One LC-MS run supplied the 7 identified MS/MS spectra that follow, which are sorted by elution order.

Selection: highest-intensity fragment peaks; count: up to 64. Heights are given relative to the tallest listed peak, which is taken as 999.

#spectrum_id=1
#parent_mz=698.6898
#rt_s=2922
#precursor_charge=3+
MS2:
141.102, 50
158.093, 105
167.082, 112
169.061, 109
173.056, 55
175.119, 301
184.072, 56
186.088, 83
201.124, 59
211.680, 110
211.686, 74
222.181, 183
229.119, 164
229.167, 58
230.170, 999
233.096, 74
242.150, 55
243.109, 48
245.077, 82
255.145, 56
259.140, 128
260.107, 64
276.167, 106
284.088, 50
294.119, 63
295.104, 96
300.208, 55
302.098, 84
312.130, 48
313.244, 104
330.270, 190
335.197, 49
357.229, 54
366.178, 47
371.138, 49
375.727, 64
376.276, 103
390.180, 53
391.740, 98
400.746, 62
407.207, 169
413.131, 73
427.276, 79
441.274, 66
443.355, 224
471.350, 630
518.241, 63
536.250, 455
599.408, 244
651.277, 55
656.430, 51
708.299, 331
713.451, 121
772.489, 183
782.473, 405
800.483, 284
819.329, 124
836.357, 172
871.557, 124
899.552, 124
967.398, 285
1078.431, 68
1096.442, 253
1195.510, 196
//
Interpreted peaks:
m/z 158.09: y1-NH3
m/z 173.06: int GD
m/z 175.12: y1
m/z 186.09: int QG
m/z 201.12: int VE-CO
m/z 229.12: int VE
m/z 230.17: whole tag
m/z 233.10: int MT
m/z 242.15: int IQ
m/z 243.11: int QGG
m/z 245.08: int DE
m/z 259.14: y2-NH3
m/z 260.11: int MQ
m/z 276.17: y2
m/z 284.09: int GDE-H2O
m/z 300.21: b3 2+
m/z 302.10: int GDE
m/z 330.27: a1
m/z 357.23: b5 2+
m/z 390.18: y3-NH3
m/z 391.74: b6-H2O 2+
m/z 400.75: b6 2+
m/z 407.21: y3
m/z 441.27: b7-H2O 2+
m/z 443.36: a2
m/z 471.35: b2
m/z 518.24: y4-H2O
m/z 536.25: y4
m/z 599.41: b3
m/z 651.28: y5
m/z 656.43: b4
m/z 708.30: y6
m/z 713.45: b5
m/z 772.49: a6
m/z 782.47: b6-H2O
m/z 800.48: b6
m/z 819.33: y7-NH3
m/z 836.36: y7
m/z 871.56: a7
m/z 899.55: b7
m/z 967.40: y8
m/z 1078.43: y9-H2O
m/z 1096.44: y9
m/z 1195.51: y10
Match: K[+229.1629]IQGGSVVEMQGDEMTR
Confidence: fairly high
Monoisotopic mass: 2093.0448 Da
Precursor error: +1.3 ppm
Intensity explained: 83%
Backbone bonds with an ion: 15 of 16
Order taken from the database: K1-I2

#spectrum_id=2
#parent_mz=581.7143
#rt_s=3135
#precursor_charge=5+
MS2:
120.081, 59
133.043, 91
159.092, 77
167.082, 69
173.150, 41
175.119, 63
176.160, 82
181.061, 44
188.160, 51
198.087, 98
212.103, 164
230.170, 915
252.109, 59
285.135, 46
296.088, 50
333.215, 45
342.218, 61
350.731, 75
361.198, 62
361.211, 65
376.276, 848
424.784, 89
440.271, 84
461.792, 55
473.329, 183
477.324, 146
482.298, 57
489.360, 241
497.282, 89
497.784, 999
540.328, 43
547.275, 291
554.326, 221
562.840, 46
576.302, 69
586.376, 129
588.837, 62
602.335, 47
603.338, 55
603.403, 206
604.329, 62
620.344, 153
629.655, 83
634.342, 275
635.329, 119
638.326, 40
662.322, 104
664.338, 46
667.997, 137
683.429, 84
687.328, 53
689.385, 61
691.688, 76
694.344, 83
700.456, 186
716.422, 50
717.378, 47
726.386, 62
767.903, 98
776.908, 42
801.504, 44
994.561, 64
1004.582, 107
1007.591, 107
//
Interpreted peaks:
m/z 120.08: imm. F
m/z 230.17: whole tag
m/z 333.22: a1
m/z 361.21: b1
m/z 376.28: y1
m/z 424.78: y3 2+
m/z 482.30: y4 2+
m/z 547.28: b3
m/z 694.34: b4
Match: [+229.1629]-MADFHK[+229.1629]EELDEHDK[+229.1629]DK[+229.1629] via the M+1 peak
Confidence: fairly high
Monoisotopic mass: 2902.5306 Da
Intensity explained: 29%
Backbone bonds with an ion: 6 of 15
Order taken from the database: A2-D3, H5-H12, K14-D15

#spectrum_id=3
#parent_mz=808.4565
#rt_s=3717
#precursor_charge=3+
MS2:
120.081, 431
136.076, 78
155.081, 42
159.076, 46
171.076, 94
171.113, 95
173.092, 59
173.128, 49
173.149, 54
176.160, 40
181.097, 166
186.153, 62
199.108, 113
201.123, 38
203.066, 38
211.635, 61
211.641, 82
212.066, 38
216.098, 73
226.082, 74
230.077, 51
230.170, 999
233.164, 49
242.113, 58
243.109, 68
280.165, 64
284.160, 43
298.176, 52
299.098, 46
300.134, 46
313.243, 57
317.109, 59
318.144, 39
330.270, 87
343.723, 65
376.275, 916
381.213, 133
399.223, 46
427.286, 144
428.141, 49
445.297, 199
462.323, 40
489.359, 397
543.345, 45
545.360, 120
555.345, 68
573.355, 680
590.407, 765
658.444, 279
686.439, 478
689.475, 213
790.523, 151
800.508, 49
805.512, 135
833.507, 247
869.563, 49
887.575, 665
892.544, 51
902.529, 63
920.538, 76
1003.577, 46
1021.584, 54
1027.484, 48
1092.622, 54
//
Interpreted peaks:
m/z 120.08: imm. F
m/z 155.08: int TA-H2O
m/z 159.08: int AS
m/z 171.11: int PT-CO
m/z 173.09: int TA
m/z 173.13: int TV-CO
m/z 181.10: int PT-H2O
m/z 199.11: int PT
m/z 201.12: int TV
m/z 203.07: int SD
m/z 216.10: int SQ
m/z 230.08: int DN
m/z 230.17: whole tag
m/z 243.11: int NQ
m/z 280.17: int PTV-H2O
m/z 298.18: int PTV
m/z 299.10: int SDN-H2O
m/z 317.11: int SDN
m/z 330.27: a1
m/z 343.72: b4 2+
m/z 376.28: y1
m/z 399.22: int PTVT
m/z 427.29: b2-H2O
m/z 445.30: b2
m/z 489.36: y2
m/z 545.36: a3
m/z 555.35: b3-H2O
m/z 573.36: b3
m/z 590.41: y3
m/z 658.44: a4
m/z 686.44: b4
m/z 689.48: y4
m/z 790.52: y5
m/z 805.51: a5
m/z 833.51: b5
m/z 869.56: y6-H2O
m/z 887.58: y6
m/z 892.54: a6
m/z 902.53: b6-H2O
m/z 920.54: b6
m/z 1003.58: b7-H2O
m/z 1021.58: b7
m/z 1092.62: b8
Match: K[+229.1629]SQIFSTASDNQPTVTIK[+229.1629]
Confidence: high
Monoisotopic mass: 2422.3473 Da
Precursor error: +0.1 ppm
Intensity explained: 87%
Backbone bonds with an ion: 13 of 17
Order taken from the database: K1-S2, S9-Q12

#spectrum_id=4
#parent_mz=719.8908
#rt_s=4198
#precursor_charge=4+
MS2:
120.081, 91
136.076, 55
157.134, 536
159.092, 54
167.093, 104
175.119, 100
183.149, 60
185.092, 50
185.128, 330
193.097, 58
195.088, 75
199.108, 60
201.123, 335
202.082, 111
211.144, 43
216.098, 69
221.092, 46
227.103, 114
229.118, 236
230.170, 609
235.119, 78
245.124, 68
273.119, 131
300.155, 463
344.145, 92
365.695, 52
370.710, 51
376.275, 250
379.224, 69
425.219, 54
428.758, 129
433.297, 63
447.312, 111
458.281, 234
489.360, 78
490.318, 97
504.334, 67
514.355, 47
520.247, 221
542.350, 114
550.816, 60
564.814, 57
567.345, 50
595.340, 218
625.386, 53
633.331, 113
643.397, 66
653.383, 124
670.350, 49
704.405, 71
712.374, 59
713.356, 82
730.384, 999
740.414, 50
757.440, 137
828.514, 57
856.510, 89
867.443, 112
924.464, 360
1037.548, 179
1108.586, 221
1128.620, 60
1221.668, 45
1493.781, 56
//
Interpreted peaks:
m/z 157.13: a2
m/z 167.09: int GH-CO
m/z 175.12: y1
m/z 183.15: int PL-CO
m/z 185.09: int PS
m/z 185.13: b2
m/z 195.09: int GH
m/z 201.12: int LD-CO
m/z 202.08: int SGG
m/z 211.14: int PL
m/z 216.10: int TN
m/z 229.12: int LD
m/z 230.17: whole tag
m/z 235.12: int HP
m/z 245.12: y2-NH3
m/z 273.12: int SGGA
m/z 300.16: b3
m/z 344.15: int DLD
m/z 365.70: y8 2+
m/z 425.22: y9-H2O 2+
m/z 520.25: y6
m/z 542.35: int PSK[+229.1629]
m/z 633.33: y7
m/z 643.40: int PSK[+229.1629]T
m/z 712.37: y8-H2O
m/z 713.36: y8-NH3
m/z 730.38: y8
m/z 757.44: int PSK[+229.1629]TN
m/z 856.51: int PSK[+229.1629]TNV
m/z 867.44: y9
m/z 924.46: y10
m/z 1037.55: y11
m/z 1108.59: y12
m/z 1221.67: y13
m/z 1493.78: y17
Match: ALDLDPSK[+229.1629]TNVSGGAIALGHPLGGSGSR
Confidence: fairly high
Monoisotopic mass: 2875.5355 Da
Precursor error: -0.5 ppm
Intensity explained: 72%
Backbone bonds with an ion: 12 of 27
Order taken from the database: A1-L2, L4-V11, S12-A15, G23-S27

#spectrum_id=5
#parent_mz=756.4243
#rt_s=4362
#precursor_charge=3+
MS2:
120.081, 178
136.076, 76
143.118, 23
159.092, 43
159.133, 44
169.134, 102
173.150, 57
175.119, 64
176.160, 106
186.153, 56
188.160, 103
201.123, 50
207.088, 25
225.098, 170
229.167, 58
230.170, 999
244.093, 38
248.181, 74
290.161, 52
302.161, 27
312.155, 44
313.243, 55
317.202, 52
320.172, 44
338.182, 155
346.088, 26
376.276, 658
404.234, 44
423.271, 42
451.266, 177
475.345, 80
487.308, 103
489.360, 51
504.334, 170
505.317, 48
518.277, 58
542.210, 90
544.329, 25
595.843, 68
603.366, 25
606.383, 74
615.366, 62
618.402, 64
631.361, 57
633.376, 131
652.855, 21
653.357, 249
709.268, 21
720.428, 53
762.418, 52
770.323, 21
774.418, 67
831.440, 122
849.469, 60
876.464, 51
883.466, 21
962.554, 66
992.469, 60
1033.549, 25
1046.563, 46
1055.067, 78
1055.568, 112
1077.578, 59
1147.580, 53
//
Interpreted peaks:
m/z 230.17: whole tag
m/z 317.20: b1
m/z 376.28: y1
m/z 404.23: b2
m/z 475.35: y2
m/z 518.28: b4
m/z 595.84: b8 2+
m/z 603.37: a5
m/z 606.38: y3
m/z 631.36: b5
m/z 653.36: b9 2+
m/z 720.43: y4
m/z 774.42: b11 2+
m/z 831.44: b12 2+
m/z 849.47: y5
m/z 962.55: y6
m/z 1077.58: y7
Match: [+229.1629]-SSGGLSK[+229.1629]DDIENMVK[+229.1629]
Confidence: high
Monoisotopic mass: 2266.2447 Da
Precursor error: +2.8 ppm
Intensity explained: 47%
Backbone bonds with an ion: 11 of 14
Order taken from the database: S6-D8

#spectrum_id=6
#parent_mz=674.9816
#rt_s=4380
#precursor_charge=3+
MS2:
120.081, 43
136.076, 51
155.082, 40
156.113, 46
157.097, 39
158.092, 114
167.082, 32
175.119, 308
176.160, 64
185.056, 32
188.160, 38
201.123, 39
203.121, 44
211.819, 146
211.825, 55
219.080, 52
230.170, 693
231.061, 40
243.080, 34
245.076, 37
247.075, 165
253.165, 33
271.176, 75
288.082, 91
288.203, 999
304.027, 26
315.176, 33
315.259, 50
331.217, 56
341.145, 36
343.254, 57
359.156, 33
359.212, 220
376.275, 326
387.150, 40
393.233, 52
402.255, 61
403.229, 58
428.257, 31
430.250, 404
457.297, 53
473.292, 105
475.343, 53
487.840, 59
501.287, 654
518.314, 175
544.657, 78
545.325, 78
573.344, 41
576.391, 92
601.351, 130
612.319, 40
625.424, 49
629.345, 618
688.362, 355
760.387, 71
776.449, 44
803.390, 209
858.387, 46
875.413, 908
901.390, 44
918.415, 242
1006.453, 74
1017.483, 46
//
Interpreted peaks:
m/z 157.10: int GV
m/z 158.09: y1-NH3
m/z 175.12: y1
m/z 219.08: int MD-CO
m/z 230.17: whole tag
m/z 231.06: int N[+0.9840]D
m/z 245.08: int ED
m/z 247.08: int MD
m/z 271.18: y2-NH3
m/z 288.08: int N[+0.9840]DG
m/z 288.20: y2
m/z 331.22: a1
m/z 359.21: b1
m/z 387.15: int VN[+0.9840]DG
m/z 402.26: a2
m/z 403.23: y3
m/z 430.25: b2
m/z 473.29: a3
m/z 501.29: b3
m/z 601.35: a4
m/z 612.32: b4-NH3
m/z 629.35: b4
m/z 688.36: y6
m/z 760.39: b5
m/z 803.39: y7
m/z 858.39: b6-NH3
m/z 875.41: b6
m/z 901.39: y8-NH3
m/z 918.42: y8
m/z 1006.45: b7
m/z 1017.48: y9
Match: [+229.1629]-EAAQMDMVN[+0.9840]DGVEDLR
Confidence: high
Monoisotopic mass: 2021.9237 Da
Precursor error: -0.4 ppm
Intensity explained: 77%
Backbone bonds with an ion: 13 of 15
Order taken from the database: G11-E13

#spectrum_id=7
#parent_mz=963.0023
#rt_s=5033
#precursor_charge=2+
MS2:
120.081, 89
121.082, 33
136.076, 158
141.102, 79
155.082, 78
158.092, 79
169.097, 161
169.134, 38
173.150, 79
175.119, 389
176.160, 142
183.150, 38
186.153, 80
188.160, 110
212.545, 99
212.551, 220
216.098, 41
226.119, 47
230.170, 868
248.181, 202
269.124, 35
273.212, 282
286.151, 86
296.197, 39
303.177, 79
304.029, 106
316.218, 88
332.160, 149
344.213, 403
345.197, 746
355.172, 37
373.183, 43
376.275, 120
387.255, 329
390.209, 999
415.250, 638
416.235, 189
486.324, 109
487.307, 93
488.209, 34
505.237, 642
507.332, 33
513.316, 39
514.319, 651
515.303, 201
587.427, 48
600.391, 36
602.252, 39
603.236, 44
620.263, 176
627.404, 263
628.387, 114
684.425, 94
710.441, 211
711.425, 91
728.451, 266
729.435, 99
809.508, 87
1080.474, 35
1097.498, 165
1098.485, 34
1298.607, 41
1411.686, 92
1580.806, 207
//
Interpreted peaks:
m/z 120.08: imm. F
m/z 136.08: imm. Y
m/z 141.10: int PA-CO
m/z 158.09: y1-NH3
m/z 169.10: int PA
m/z 175.12: y1
m/z 216.10: int SQ
m/z 230.17: whole tag
m/z 286.15: y2-NH3
m/z 303.18: y2
m/z 316.22: a1
m/z 332.16: int PAY
m/z 344.21: b1
m/z 373.18: y3-NH3
m/z 387.26: a2
m/z 390.21: y3
m/z 415.25: b2
m/z 486.32: a3
m/z 488.21: y4-NH3
m/z 505.24: y4
m/z 514.32: b3
m/z 602.25: y5-H2O
m/z 603.24: y5-NH3
m/z 620.26: y5
m/z 627.40: b4
m/z 710.44: b5-H2O
m/z 711.43: b5-NH3
m/z 728.45: b5
m/z 809.51: b6-H2O
m/z 1080.47: y9-H2O
m/z 1098.49: y9
m/z 1298.61: y11
m/z 1411.69: y12
Match: [+229.1629]-NAVITVPAYFN[+0.9840]DSQR
Confidence: high
Monoisotopic mass: 1923.9893 Da
Precursor error: +0.4 ppm
Intensity explained: 66%
Backbone bonds with an ion: 11 of 14
Order taken from the database: P7-F10

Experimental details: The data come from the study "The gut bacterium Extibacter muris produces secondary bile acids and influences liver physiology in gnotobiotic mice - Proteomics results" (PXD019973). Taxon: Mus musculus. Peptides were generated by digestion with trypsin. The instrument in this experiment was Q Exactive HF.